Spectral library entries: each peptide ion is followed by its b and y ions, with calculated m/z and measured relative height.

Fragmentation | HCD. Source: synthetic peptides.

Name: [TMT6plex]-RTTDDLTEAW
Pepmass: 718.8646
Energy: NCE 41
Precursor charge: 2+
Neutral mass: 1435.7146
m/z,RA,Ion
205.097,38,y1
276.134,12,y2
386.271,6,b1
409.714,100,b5 2+
466.256,12,b6 2+
516.780,9,b7 2+
581.301,12,b8 2+
703.394,18,b4
818.421,47,b5
931.505,8,b6
1032.552,6,b7
1161.595,8,b8

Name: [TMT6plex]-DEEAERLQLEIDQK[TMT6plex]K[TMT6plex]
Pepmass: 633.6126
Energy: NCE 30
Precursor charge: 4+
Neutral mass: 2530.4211
m/z,RA,Ion
345.197,8,b1
367.270,2,y2 2+
376.276,7,y1
431.300,100,y3 2+
474.240,5,b2
480.235,9,b6 2+
488.813,6,y4 2+
536.777,2,b7 2+
545.355,13,y5 2+
577.029,13,y10 3+
600.807,4,b8 2+
603.282,12,b3
609.877,15,y6 2+
643.723,25,y12 3+
657.349,1,b9 2+
666.419,17,y7 2+
674.319,6,b4
686.737,9,y13 3+
719.391,1,b14 3+
721.870,8,b10 2+
729.751,10,y14 3+
778.412,2,b11 2+
786.990,4,y9 2+
803.362,5,b5
835.925,51,b12 2+

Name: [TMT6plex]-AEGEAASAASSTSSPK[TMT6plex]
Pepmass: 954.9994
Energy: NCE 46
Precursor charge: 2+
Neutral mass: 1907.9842
m/z,RA,Ion
301.207,40,b1
376.276,35,y1
430.250,44,b2
473.328,100,y2
487.271,23,b3
560.361,15,y3
616.314,79,b4
647.393,11,y4
687.351,54,b5
748.440,4,y5
758.388,35,b6
835.472,5,y6
845.420,29,b7
916.457,15,b8
922.504,5,y7
987.494,10,b9
993.541,3,y8
1074.526,4,b10

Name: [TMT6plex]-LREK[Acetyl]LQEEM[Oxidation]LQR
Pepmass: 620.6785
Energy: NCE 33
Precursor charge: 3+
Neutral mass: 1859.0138
m/z,RA,Ion
175.119,79,y1
250.181,7,b2 2+
303.178,14,y2
314.703,14,b3 2+
343.254,5,b1
399.755,20,b4 2+
416.262,16,y3
456.297,20,b5 2+
520.327,35,b6 2+
563.297,9,y4
584.848,70,b7 2+
628.398,39,b3
649.369,100,b8 2+
692.340,11,y5
722.887,36,b9 2+
759.391,2,y11 2+
779.429,11,b10 2+
843.458,10,b11 2+
911.588,3,b5
949.441,6,y7
1062.525,3,y8
1297.731,3,b8

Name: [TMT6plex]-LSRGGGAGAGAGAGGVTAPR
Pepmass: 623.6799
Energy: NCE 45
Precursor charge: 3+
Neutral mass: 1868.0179
m/z,RA,Ion
172.108,1,y3 2+
175.119,41,y1
272.172,45,y2
293.697,8,b3 2+
343.209,20,y3
343.254,14,b1
350.719,1,b5 2+
379.230,4,b6 2+
414.748,4,b7 2+
430.286,8,b2
443.259,17,b8 2+
444.257,45,y4
457.246,2,y11 2+
478.777,19,b9 2+
492.765,1,y12 2+
507.288,61,b10 2+
542.807,34,b11 2+
543.325,22,y5
571.317,100,b12 2+
586.387,4,b3
600.346,22,y6
606.836,33,b13 2+
635.347,48,b14 2+
657.368,60,y7
663.857,66,b15 2+
720.377,2,y18 2+
728.405,22,y8
757.452,5,b6
763.893,4,y19 2+
785.426,51,y9
856.464,33,y10
885.510,11,b8
913.485,30,y11
956.547,8,b9
984.522,13,y12
1013.569,16,b10
1041.544,14,y13
1084.606,4,b11
1112.581,7,y14
1141.628,10,b12
1169.602,10,y15
1212.665,1,b13
1226.624,7,y16
1269.686,2,b14
1283.645,14,y17
1326.708,8,b15

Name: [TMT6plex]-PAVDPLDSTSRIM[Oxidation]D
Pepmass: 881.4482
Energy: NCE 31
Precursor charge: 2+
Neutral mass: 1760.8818
m/z,RA,Ion
281.080,3,y2
398.260,12,b2
497.328,13,b3
612.355,100,b4
637.297,1,y5
684.870,6,b11 2+
741.412,4,b12 2+
814.929,10,b13 2+
822.492,3,b6
825.377,23,y7
937.519,25,b7
1150.541,45,y10
1265.568,5,y11
1364.636,2,y12

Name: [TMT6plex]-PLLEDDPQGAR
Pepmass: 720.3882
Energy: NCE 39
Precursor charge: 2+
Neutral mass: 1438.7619
m/z,RA,Ion
175.119,9,y1
303.178,2,y3
440.307,12,b2
528.289,100,y5
553.391,7,b3
643.316,5,y6
682.434,4,b4
758.343,1,y7
797.461,7,b5
912.488,19,b6
1000.469,1,y9